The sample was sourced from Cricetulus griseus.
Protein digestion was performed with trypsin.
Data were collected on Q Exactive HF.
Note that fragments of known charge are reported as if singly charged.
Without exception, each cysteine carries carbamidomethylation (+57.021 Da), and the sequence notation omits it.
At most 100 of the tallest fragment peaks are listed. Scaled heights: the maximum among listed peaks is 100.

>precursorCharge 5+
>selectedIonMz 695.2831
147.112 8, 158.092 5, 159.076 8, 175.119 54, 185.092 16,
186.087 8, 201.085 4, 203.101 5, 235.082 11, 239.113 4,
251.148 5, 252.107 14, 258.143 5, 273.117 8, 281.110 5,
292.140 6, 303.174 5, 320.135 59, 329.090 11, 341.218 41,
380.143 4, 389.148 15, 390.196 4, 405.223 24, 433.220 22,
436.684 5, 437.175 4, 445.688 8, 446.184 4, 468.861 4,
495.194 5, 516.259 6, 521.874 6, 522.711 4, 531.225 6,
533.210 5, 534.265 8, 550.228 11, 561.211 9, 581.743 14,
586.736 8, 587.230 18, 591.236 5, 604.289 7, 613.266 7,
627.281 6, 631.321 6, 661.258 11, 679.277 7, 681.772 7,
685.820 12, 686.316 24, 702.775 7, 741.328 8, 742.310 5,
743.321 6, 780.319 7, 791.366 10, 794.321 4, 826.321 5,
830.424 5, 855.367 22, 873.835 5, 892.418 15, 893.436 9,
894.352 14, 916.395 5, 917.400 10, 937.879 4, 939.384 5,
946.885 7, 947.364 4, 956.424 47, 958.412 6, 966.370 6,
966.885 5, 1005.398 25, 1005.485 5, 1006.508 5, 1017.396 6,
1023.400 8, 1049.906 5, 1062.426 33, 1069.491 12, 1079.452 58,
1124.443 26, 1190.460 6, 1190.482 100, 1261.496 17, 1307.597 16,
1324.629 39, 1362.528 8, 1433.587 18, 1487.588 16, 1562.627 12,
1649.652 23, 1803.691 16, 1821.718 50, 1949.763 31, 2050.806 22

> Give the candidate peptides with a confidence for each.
{"NHGDHSELDGQMTTGAGDSEATHTENTECNEK": "99%"}

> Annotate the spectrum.
147.112 y1
390.196 y3
550.228 y4
679.277 y5
780.319 y6
894.352 y7
1023.400 y8
1124.443 y9
1261.496 y10
1362.528 y11
681.772 y11^2
1433.587 y12
1562.627 y13
1649.652 y14
1821.718 y16
946.885 y17^2
1949.763 y18
2050.806 y19
252.107 b2
561.211 b5
281.110 b5^2
389.148 b7^2
445.688 b8^2
1005.398 b9
1062.426 b10
1190.482 b11
661.258 b12^2
826.321 b16^2
258.143 y2-H2O
533.210 y4-NH3
873.835 y15-H2O^2
1803.691 y16-H2O
937.879 y17-H2O^2
966.370 y18-H2O^2
966.885 y18-NH3^2
1017.396 y19-NH3^2
235.082 b2-NH3
380.143 b7-H2O^2
436.684 b8-H2O^2
437.175 b8-NH3^2
522.711 b10-H2O^2
586.736 b11-H2O^2
587.230 b11-NH3^2
702.775 b13-H2O^2
947.364 b19-NH3^2
158.092 int(GQ-CO)
159.076 int(TG)
185.092 int(TT-H2O)
186.087 int(GQ)
201.085 int(EA)
203.101 int(TT)
239.113 int(TH)
446.184 int(TENT)

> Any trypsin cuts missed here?
No.

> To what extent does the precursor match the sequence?
The error is -0.6 ppm, given a calculated m/z of 695.2835.

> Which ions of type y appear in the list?
y1, y3, y4, y5, y6, y7, y8, y9, y10, y11, y12, y13, y14, y16, y17, y18 and y19.

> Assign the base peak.
mz=1190.482; ion=b11; description=the first 11 residues (NHGDHSELDGQ), charge 1+